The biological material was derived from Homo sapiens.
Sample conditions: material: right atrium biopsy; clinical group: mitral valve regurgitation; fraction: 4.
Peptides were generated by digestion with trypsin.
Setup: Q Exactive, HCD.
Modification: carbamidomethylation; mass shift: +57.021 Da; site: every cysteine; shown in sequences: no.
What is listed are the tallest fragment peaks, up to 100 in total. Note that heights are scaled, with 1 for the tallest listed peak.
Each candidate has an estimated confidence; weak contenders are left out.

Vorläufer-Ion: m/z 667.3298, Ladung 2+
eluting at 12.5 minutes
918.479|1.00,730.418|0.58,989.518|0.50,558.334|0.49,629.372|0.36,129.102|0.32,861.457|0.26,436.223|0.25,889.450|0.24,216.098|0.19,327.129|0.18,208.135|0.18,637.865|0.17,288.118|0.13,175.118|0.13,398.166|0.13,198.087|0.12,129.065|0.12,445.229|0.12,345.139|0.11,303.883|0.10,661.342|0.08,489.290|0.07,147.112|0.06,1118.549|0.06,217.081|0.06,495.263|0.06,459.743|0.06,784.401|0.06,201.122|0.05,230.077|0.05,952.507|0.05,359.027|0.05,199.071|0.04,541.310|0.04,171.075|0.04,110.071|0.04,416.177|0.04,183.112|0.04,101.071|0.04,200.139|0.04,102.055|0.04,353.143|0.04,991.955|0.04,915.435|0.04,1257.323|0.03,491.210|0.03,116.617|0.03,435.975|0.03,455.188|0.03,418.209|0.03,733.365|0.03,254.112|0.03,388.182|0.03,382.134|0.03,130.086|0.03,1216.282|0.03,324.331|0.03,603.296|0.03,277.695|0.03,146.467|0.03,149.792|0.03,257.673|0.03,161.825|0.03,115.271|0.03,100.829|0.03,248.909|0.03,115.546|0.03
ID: GASQ(+0.98)AGMTAPGTKR
Estimated confidence: 0.99
Mods: deamidation on Q4
Chemical formula: C53H92N18O20S
Theoretical neutral mass: 1332.6456 Da
Error: -0.4 ppm
Matched intensity: 63%
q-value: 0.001
From protein: Calponin-1 (CNN1, P51911)
Residues: 213-226
Measured neutral mass: 1332.645 Da
Order taken from the database: G1-A2, P10-K13
What each peak is:
a2 101.071
b2 129.065
y1 175.118
b3-H2O 198.087
int. SQ(+0.98)-H2O 199.071
b3 216.098
int. SQ(+0.98) 217.081
int. ASQ(+0.98) 288.118
b4-H2O 327.129
b4 345.139
a5 388.182
b5-H2O 398.166
b5 416.177
b6-H2O 455.188
y9++ 459.743
y10++ 495.263
y5-NH3 541.310
y5 558.334
y12++ 603.296
y6 629.372
y7 730.418
y8 861.457
y9 918.479
y10 989.518
y11 1118.549